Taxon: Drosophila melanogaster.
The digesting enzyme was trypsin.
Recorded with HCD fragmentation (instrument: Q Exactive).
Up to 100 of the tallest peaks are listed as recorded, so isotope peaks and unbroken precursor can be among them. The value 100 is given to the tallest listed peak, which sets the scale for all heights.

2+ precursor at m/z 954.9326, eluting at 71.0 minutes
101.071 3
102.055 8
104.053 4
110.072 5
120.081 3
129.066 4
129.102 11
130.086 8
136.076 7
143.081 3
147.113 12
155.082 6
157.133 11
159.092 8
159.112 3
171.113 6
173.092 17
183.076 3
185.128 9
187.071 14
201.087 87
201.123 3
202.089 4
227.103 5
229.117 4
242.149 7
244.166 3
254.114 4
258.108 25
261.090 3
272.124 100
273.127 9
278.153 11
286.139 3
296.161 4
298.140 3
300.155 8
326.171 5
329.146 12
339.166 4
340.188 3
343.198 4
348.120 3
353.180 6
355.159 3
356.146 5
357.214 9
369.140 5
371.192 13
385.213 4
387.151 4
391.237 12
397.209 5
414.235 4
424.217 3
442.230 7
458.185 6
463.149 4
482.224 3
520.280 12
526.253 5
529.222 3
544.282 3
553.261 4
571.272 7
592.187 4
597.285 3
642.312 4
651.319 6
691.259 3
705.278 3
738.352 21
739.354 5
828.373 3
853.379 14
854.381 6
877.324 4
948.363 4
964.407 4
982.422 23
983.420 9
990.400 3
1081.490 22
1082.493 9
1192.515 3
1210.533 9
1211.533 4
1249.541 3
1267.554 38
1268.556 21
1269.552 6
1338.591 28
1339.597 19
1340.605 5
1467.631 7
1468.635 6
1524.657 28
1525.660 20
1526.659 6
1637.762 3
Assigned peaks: 272.12 = b_3, 201.09 = b_2, 1267.55 = y_11, 1338.59 = y_12, 1524.66 = y_14, 258.11 = internal GEA, 982.42 = y_8, 1081.49 = y_9, 1268.56 = y_11 isotope, 738.35 = y_6, 1525.66 = y_14 isotope, 1339.60 = y_12 isotope, 173.09 = a_2, 187.07 = internal GE, 853.38 = y_7, 371.19 = internal EALG, 520.28 = y_4, 147.11 = y_1, 391.24 = y_3, 278.15 = y_2, 157.13 = internal AL-28, 129.10 = y_1-18, 1082.49 = y_9 isotope, 185.13 = internal AL, 273.13 = b_3 isotope, 1210.53 = y_10, 983.42 = y_8 isotope, 102.06 = immonium E, 300.16 = internal LGE, 130.09 = y_1-17, 1467.63 = y_13, 242.15 = internal ALG, 442.23 = b_5, 571.27 = b_6, 1269.55 = y_11 2nd isotope, 651.32 = y_5, 1526.66 = y_14 2nd isotope, 171.11 = internal LG, 854.38 = y_7 isotope, 1468.64 = y_13 isotope, 739.35 = y_6 isotope, 1340.61 = y_12 2nd isotope, 553.26 = b_6-18, 254.11 = b_3-18, 414.24 = a_5, 202.09 = b_2 isotope, 129.07 = internal AG, 229.12 = internal EV, 463.15 = internal EDSM, 964.41 = y_8-18, 1211.53 = y_10 isotope, 387.15 = internal EAGE, 642.31 = b_7, 104.05 = immonium M, 348.12 = internal SME, 101.07 = internal AG-28, 286.14 = internal GEV, 201.12 = internal EV-28, 183.08 = b_2-18, 828.37 = b_9, 1192.52 = y_10-18, 424.22 = b_5-18, 1249.54 = y_11-18, 261.09 = internal ME
Potential peptides:
#1 AEALGEAGEVEDSMELMK: 99%
PTMs: none; Chemical formula: C78H129N19O32S2; Mass error: +0.7 ppm; Explained intensity: 83%; Cleavages seen: 16 of 17; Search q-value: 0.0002; From protein: Putative RNA-binding protein Alsin2 (Alsin2, Q9VVI1); Position in protein: 145-162; Residues whose order the peaks leave open: A1-E2